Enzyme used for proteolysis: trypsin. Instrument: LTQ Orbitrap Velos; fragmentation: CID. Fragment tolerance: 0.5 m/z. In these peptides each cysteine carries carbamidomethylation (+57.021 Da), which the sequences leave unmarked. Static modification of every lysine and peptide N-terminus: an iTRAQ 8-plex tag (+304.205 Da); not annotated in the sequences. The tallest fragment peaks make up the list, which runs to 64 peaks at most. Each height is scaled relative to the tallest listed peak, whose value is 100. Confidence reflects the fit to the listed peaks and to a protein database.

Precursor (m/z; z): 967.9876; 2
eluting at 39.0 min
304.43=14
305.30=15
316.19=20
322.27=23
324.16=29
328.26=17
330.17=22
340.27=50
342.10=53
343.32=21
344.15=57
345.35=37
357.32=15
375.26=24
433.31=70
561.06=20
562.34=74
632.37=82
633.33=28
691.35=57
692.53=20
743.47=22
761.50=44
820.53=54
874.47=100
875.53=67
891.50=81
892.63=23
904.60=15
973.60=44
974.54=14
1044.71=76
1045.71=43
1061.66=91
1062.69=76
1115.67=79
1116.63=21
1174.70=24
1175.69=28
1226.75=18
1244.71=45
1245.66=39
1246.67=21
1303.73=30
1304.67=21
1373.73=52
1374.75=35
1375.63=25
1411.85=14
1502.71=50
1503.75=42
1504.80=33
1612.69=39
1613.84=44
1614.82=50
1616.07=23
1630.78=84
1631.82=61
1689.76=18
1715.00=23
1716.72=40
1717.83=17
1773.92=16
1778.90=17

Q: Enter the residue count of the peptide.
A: 15 residues in total.

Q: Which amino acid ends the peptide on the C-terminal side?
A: It is arginine (R).

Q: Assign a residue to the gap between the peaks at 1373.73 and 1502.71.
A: The gap equals 128.98 and corresponds to glutamate (E), which has a residue mass of 129.04.

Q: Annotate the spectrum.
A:
375.26,y3
632.37,y6
761.50,y7
874.47,y8
973.60,y9
1044.71,y10
1115.67,y11
1244.71,y12
1373.73,y13
1502.71,y14
433.31,b1
562.34,b2
691.35,b3
820.53,b4
891.50,b5
1061.66,b7
1174.70,b8
1303.73,b9
1689.76,b13
357.32,y3-H2O
1226.75,y12-H2O
633.33,y6 iso1
692.53,b3 iso1
875.53,y8 iso1
892.63,b5 iso1
974.54,y9 iso1
1045.71,y10 iso1
1062.69,b7 iso1
1116.63,y11 iso1
1245.66,y12 iso1
1304.67,b9 iso1
1503.75,y14 iso1

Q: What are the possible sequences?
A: QEEEAAVLEAGEEAR
Est. probability: 0.99
Competing matches: none

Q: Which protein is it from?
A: Myosin heavy chain 14 (Myh14, A0A8I6A9A3, Rattus norvegicus), residues 1442 to 1456.

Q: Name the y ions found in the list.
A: y3, y6, y7, y8, y9, y10, y11, y12, y13 and y14.

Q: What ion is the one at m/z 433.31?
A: Peak at m/z 433.31, assigned b1: the first residue (Q), charge 1+.

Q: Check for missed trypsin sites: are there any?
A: No missed cleavages.